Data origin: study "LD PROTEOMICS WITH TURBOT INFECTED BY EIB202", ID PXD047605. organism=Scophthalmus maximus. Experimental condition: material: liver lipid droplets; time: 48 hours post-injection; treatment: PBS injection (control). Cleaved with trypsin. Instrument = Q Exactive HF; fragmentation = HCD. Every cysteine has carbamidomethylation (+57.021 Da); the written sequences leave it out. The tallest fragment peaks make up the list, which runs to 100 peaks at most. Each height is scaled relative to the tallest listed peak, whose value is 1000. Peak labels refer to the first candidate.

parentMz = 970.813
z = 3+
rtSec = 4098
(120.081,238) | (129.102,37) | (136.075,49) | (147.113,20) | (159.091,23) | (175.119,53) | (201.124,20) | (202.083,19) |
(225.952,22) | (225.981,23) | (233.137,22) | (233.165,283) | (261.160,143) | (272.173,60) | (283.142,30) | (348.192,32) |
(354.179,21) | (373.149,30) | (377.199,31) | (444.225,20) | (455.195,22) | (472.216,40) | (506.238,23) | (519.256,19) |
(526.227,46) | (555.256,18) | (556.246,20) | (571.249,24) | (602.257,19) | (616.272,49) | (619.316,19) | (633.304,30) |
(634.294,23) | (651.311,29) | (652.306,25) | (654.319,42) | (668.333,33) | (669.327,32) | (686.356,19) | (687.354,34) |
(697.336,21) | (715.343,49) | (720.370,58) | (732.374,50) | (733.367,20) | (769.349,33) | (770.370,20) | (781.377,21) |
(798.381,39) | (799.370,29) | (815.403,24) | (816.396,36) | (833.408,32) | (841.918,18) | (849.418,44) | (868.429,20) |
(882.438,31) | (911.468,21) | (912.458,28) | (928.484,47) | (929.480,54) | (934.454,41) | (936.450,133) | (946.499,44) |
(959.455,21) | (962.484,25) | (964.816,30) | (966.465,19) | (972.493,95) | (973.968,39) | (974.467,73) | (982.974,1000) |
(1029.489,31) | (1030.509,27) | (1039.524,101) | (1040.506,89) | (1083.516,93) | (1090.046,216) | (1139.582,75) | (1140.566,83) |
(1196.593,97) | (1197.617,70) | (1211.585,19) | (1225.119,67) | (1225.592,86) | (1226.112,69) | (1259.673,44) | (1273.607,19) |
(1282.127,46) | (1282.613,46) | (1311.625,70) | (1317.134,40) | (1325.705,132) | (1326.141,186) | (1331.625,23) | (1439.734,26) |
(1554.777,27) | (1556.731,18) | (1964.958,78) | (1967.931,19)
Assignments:
y1 +R 175.119
y3 +AM 377.199
y4 +E 506.238
y5 +L 619.316
y6 +T 720.370
y7 +E 849.418
y8 +S 936.450
y9 +F 1083.516
y10 +L 1196.593
y11 +D 1311.625
y12 +K 1439.734
y13 +D 1554.777
y14^2 +Q 841.918
y16^2 +GQ 934.454
y17 +P 1964.958
y17^2 982.974
y18^2 +I 1039.524
y19^2 +T 1090.046
y20^2 +V 1139.582
y22^2 +GN 1225.119
y23^2 +N 1282.127
b2 +FL 261.160
b3 +S 348.192
b5 +NG 519.256
b6 +N 633.304
b7 +V 732.374
b8 +T 833.408
b9 +I 946.499
y13-NH3^2 769.349
y17-H2O^2 973.968
y17-NH3^2 974.467
y18-H2O^2 1030.509
y23-NH3^2 1273.607
y24-NH3^2 1317.134
b4-H2O 444.225
b6-NH3 616.272
b7-NH3 715.343
b8-H2O 815.403
b8-NH3 816.396
b9-H2O 928.484
b9-NH3 929.480
b12-NH3 1211.585
a2 233.165
precursor-H2O^3 964.816
internal-LS 201.124
internal-SN 202.083
internal-PGQ 283.142
internal-SNGN 373.149
internal-PGQQD 526.227
internal-PGQQDK 654.319
imm(F) 120.081
Top hit: FLSNGNVTIPGQQDKDLFSETLEAMR - 0.99
Formula: C126H200N34O43S | Calculated monoisotopic mass: 2909.4229 Da | Bonds covered: 22 of 25 | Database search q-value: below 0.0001 | Observed mass: 2909.417 Da | Order not fixed by the main ion series: F1-L2, G11-Q12, A24-M25